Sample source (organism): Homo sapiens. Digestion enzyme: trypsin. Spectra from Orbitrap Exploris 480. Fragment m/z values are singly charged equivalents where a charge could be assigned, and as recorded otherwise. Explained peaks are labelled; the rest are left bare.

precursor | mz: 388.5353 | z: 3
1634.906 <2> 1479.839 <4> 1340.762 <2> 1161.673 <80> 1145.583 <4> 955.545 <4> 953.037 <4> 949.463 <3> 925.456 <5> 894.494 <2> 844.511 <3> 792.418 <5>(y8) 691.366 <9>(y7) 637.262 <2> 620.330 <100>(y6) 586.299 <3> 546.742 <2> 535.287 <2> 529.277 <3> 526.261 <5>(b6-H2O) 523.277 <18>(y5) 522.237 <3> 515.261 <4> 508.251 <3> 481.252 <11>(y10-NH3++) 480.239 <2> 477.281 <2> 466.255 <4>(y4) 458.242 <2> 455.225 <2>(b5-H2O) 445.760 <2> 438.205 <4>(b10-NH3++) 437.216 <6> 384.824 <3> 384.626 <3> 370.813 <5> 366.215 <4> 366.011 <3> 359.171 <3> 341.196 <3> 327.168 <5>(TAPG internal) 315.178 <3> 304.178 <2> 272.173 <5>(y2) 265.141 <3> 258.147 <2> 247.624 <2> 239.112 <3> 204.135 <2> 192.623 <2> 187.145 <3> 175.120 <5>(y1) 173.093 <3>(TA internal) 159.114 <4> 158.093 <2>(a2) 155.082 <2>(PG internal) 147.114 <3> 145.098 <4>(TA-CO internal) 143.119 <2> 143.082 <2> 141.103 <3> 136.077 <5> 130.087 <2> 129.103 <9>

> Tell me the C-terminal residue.
Residue: arginine (R).

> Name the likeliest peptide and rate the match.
{"QGSVTAPGGHPR": "99%"}

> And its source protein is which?
Protein PRRC2A (PRRC2A, P48634), residues 1487 to 1498.

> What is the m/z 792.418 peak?
m/z 792.418 is y8: the last 8 residues (TAPGGHPR), charge 1+.

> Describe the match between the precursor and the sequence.
-0.2 ppm, based on a calculated m/z of 388.5354.

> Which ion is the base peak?
Assignment for m/z 620.330: y6, i.e. the last 6 residues (PGGHPR), charge 1+.